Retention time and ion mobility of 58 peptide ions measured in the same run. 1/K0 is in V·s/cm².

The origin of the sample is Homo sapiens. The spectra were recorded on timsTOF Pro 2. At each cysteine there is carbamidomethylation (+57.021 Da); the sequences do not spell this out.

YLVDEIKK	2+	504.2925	57.8	0.886
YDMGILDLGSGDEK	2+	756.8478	77.5	1.033
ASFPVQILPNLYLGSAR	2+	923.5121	96.7	1.139
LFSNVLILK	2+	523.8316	78.0	0.881
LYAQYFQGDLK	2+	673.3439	63.8	0.996
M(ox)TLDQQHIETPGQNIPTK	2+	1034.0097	49.1	1.227
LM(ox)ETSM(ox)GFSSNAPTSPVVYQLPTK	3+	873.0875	72.1	0.995
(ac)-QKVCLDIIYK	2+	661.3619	74.9	0.998
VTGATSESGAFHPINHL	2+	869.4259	54.1	1.135
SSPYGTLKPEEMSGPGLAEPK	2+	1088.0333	59.8	1.224
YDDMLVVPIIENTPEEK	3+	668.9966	88.1	0.912
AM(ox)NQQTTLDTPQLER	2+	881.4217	49.9	1.099
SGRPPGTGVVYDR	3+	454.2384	32.2	0.797
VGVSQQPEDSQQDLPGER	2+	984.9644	46.1	1.131
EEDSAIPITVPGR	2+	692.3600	63.2	0.974
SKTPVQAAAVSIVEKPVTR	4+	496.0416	54.4	0.873
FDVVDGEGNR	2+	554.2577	42.6	0.883
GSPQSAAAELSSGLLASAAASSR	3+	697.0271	80.9	1.019
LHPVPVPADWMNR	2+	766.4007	65.9	1.039
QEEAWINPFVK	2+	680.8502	75.9	0.982
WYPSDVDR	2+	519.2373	46.7	0.868
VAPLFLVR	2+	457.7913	71.3	0.838
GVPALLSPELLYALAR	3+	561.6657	103.5	0.872
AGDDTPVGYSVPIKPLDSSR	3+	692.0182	65.3	0.894
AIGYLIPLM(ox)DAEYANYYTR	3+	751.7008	90.5	1.010
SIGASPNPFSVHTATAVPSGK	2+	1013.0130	58.8	1.195
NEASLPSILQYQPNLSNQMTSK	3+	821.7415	83.5	0.966
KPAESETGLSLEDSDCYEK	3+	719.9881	49.0	0.915
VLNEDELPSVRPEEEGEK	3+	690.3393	55.8	0.905
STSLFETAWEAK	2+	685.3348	71.4	0.986
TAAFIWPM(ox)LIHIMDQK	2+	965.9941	96.3	1.253
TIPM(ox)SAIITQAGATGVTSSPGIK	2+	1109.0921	65.5	1.243
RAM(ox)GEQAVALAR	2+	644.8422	30.2	0.988
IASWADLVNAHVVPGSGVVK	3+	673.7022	82.0	0.958
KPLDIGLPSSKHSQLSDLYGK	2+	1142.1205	82.9	1.275
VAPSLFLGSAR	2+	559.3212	59.5	0.905
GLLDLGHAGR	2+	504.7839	52.6	0.892
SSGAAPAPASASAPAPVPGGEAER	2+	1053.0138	47.8	1.172
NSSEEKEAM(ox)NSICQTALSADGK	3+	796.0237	48.3	1.045
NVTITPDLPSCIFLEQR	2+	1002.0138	89.8	1.186
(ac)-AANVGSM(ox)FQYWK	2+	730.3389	78.7	1.025
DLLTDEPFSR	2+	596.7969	70.0	0.931
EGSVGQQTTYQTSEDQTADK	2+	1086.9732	33.7	1.192
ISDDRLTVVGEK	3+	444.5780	42.0	0.784
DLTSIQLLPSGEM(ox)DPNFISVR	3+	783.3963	94.3	0.929
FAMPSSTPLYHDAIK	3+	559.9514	64.5	0.850
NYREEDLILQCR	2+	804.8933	54.0	1.079
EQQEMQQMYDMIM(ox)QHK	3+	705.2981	70.3	0.972
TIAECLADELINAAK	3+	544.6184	93.5	0.844
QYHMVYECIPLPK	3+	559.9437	67.6	0.897
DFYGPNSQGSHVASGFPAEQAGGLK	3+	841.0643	62.6	0.998
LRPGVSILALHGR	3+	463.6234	52.6	0.856
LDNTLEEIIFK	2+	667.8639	87.7	0.970
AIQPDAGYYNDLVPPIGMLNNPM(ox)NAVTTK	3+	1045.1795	93.3	1.068
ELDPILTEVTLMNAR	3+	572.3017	93.3	0.905
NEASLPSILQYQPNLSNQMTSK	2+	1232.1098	83.5	1.353
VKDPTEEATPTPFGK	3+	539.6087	46.5	0.872
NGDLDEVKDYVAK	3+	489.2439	54.6	0.850